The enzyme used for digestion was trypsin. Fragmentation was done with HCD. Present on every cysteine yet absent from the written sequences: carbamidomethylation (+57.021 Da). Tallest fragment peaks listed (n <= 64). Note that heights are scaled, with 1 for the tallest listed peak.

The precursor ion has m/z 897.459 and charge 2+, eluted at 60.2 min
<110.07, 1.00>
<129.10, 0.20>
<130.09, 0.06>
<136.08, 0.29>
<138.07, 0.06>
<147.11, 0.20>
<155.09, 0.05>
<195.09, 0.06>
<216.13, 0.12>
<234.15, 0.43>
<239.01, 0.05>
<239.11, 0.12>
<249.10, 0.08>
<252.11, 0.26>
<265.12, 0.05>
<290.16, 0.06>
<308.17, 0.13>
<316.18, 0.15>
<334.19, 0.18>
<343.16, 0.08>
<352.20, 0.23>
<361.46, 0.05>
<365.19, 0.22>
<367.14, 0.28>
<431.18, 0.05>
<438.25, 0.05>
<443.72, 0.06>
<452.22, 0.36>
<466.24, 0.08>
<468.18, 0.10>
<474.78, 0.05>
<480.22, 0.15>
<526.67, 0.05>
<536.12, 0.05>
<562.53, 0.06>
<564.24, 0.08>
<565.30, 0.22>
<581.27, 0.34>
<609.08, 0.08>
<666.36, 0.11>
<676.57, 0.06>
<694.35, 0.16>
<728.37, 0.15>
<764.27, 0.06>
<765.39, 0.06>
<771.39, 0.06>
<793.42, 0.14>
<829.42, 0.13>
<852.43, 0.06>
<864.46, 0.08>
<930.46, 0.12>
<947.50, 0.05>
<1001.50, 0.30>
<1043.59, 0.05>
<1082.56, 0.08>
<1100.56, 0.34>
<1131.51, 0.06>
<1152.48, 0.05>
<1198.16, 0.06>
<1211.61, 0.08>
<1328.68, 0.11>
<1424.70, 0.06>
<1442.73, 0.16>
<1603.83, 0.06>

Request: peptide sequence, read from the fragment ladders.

The precursor m/z of 897.459 at charge 2+ translates to a neutral mass of 1792.903 Da.

Take water plus a proton (19.018) as the start and read the y series from the C-terminus:
y1 147.11: +128.09 = K
y2 234.15: +87.04 = S
y3 365.19: +131.04 = M
y4 452.22: +87.03 = S
y5 565.30: +113.08 = L/I
y6 728.37: +163.07 = Y
y7 829.42: +101.05 = T
y8 930.46: +101.04 = T
y9 1001.50: +71.04 = A
y10 1100.56: +99.06 = V
y12 1328.68: +228.12 = a gap that could be D + L/I, or E + V
y13 1442.73: +114.05 = N
Step from the final y ion to the whole peptide (MH+): 351.18 = a gap, not read here

b ions read from the N-terminal end; the starting point is a proton (1.007):
b(n) 352.20: +351.19 = a gap, not read here
b(n) 466.24: +114.04 = N
b(n) 581.27: +115.03 = D
b(n) 694.35: +113.08 = L/I
b(n) 793.42: +99.07 = V
b(n) 864.46: +71.04 = A

That gives {351.19}NDLVATTYLSMSK; these steps do not settle the rest. L stands for leucine or isoleucine, which have the same mass.

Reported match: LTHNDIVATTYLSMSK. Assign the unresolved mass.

Gap 351.19 -> LTH (351.191)
Total: 1792.903 Da calculated, 1792.903 Da from the precursor.

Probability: 0.99
Peak identities: 147.11 y1; 234.15 y2; 365.19 y3; 452.22 y4; 565.30 y5; 728.37 y6; 829.42 y7; 930.46 y8; 1001.50 y9; 1100.56 y10; 1328.68 y12; 1442.73 y13; 352.20 b3; 466.24 b4; 581.27 b5; 694.35 b6; 793.42 b7; 864.46 b8; 129.10 y1-H2O; 130.09 y1-NH3; 216.13 y2-H2O; 1082.56 y10-H2O; 334.19 b3-H2O; 564.24 b5-NH3; 947.50 b9-H2O; 1211.61 b11-H2O; 438.25 a4; 666.36 a6; 239.11 int TH; 252.11 int HN; 265.12 int TY; 343.16 int NDI; 367.14 int HND; 468.18 int THND; 480.22 int HNDI; 110.07 imm H; 136.08 imm Y